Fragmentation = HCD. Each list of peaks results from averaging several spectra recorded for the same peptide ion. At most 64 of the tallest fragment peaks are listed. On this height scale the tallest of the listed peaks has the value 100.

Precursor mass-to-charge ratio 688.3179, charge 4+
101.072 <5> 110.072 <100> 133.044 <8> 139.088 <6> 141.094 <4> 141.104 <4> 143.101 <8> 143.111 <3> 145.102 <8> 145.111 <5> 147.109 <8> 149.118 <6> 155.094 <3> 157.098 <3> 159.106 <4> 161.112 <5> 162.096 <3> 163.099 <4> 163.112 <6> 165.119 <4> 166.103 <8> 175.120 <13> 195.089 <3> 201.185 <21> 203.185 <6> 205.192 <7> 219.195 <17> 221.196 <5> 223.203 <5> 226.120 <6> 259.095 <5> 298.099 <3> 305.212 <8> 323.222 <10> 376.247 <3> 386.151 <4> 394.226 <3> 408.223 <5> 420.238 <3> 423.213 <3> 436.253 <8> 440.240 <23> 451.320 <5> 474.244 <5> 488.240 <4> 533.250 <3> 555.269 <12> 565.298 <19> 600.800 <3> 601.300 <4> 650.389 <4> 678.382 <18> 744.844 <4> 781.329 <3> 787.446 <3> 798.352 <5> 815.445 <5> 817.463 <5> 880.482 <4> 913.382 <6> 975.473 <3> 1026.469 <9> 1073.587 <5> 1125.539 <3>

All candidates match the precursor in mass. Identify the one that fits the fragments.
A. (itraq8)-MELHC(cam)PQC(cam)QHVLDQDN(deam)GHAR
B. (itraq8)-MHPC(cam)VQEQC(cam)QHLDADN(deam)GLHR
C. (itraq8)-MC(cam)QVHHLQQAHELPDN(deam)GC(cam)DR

Which one? A, (itraq8)-MELHC(cam)PQC(cam)QHVLDQDN(deam)GHAR. How many b and y ions match? 16 for A, 2 for B and 2 for C.

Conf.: 99%
Labelled peaks: 110.07: immonium H; 440.24: y4; 565.30: b2; 678.38: b3; 175.12: y1; 555.27: y5; 1026.47: y9; 305.21: whole tag; 436.25: b1; 133.04: immonium C(cam); 226.12: PQ internal; 913.38: y8; 798.35: y7; 815.45: b4; 408.22: b4²⁺; 101.07: immonium Q; 386.15: C(cam)PQ internal; 650.39: a3; 744.84: b9²⁺; 488.24: b5²⁺; 601.30: b7²⁺ M+1; 600.80: b7²⁺; 781.33: y7-NH3; 1125.54: y10; 195.09: GH internal; 975.47: b5; 423.21: y4-NH3; 787.45: a4; 298.10: HC(cam) internal